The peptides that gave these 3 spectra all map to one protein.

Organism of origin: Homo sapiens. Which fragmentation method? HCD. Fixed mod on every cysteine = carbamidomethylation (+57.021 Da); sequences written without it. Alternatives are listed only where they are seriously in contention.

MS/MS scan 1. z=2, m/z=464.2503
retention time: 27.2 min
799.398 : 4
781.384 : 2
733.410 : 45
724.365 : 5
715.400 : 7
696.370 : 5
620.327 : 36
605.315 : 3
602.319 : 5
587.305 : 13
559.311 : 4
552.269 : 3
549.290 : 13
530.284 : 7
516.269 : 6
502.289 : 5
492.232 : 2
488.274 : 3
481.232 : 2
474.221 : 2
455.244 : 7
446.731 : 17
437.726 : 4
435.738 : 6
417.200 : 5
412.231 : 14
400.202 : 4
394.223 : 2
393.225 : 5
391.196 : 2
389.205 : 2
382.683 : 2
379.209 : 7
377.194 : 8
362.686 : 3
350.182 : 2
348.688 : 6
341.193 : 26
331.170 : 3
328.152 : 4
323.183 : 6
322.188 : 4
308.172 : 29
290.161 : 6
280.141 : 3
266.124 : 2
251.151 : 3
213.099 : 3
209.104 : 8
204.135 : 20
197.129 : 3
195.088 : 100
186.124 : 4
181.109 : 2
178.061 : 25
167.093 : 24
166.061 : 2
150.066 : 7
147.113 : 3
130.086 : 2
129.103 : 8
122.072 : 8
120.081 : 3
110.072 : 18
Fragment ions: y1 at 147.113, y2 at 204.135, y3 at 341.193, y4 at 412.231, y5 at 549.290, y6 at 620.327, y7 at 733.410, y8++ at 435.738, b2 at 195.088, b3 at 308.172, b4 at 379.209, b5 at 516.269, b6 at 587.305, b7 at 724.365, b7++ at 362.686, b8 at 781.384, b8++ at 391.196, y1-H2O at 129.103, y1-NH3 at 130.086, y2-H2O at 186.124, y3-H2O at 323.183, y4-H2O at 394.223, b3-H2O at 290.161, a2 at 167.093, a5 at 488.274, a6 at 559.311, a7 at 696.370, prec-H2O++ at 455.244, internal AH-CO at 181.109, internal AH at 209.104, internal HL at 251.151, internal AHG at 266.124, internal AHA at 280.141, internal HLA at 322.188, internal LAHA at 393.225, internal AHAH at 417.200, immonium H at 110.072
Possible sequences: {"GHLAHAHGK": "confident, 99%"}

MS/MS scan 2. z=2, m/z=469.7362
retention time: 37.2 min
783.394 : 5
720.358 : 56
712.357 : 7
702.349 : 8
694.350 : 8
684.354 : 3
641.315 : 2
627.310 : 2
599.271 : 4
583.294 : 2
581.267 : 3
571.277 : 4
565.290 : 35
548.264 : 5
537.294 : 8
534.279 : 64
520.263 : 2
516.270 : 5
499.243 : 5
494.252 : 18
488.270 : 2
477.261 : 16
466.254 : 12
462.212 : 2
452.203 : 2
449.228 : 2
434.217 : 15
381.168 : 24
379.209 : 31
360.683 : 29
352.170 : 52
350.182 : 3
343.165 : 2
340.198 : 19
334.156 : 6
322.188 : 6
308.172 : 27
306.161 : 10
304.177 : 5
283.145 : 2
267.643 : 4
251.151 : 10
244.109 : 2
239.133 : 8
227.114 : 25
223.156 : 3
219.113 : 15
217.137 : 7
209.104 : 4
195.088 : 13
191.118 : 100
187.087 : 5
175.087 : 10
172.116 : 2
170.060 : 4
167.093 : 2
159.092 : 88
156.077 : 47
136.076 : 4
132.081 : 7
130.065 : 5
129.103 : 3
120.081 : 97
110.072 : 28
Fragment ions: y1 at 156.077, y2 at 227.114, y3 at 340.198, y4 at 477.261, y4++ at 239.133, y5 at 534.279, y5++ at 267.643, y6 at 720.358, y6++ at 360.683, y7++ at 434.217, b2 at 219.113, b4 at 462.212, b5 at 599.271, b6 at 712.357, b7 at 783.394, y2-H2O at 209.104, y3-H2O at 322.188, b5-H2O at 581.267, b6-H2O at 694.350, a2 at 191.118, a5 at 571.277, internal GH-CO at 167.093, internal GH at 195.088, internal HL-CO at 223.156, internal WG at 244.109, internal HL at 251.151, internal FW-CO at 306.161, internal GHL at 308.172, internal FW at 334.156, internal GHLA at 379.209, internal WGH at 381.168, internal WGHL at 494.252, immonium H at 110.072, immonium F at 120.081, immonium W at 159.092
Possible sequences: {"AFWGHLAH": "confident, 99%"}

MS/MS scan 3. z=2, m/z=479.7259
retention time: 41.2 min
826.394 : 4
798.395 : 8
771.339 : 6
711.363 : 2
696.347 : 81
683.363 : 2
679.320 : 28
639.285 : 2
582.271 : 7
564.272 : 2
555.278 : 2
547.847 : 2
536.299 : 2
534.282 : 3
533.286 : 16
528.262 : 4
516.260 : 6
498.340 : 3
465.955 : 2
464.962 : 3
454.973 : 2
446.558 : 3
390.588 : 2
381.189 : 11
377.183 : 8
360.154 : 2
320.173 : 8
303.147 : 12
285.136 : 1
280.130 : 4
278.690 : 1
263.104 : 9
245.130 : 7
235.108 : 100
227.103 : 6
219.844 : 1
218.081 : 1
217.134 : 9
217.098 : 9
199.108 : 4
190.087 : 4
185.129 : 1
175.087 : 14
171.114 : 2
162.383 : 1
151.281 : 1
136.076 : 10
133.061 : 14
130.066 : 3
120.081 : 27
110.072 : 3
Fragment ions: y1 at 133.061, y2 at 280.130, y3 at 377.183, y4 at 533.286, y5 at 696.347, b2 at 263.104, b4 at 582.271, b5 at 679.320, b6 at 826.394, y3-NH3 at 360.154, y4-NH3 at 516.260, a2 at 235.108, a6 at 798.395, internal PF-CO at 217.134, internal PF at 245.130, internal YR at 320.173, immonium F at 120.081, immonium Y at 136.076
Possible sequences: {"DFYRPFN": "confident, 98%"}

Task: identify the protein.
Carbohydrate sulfotransferase 15 (CHST15, Q7LFX5).

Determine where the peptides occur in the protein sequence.
AFWGHLAH (235-242), GHLAHAHGK (238-246), DFYRPFN (538-544).

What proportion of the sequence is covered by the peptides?
Coverage 3% (19/561 residues).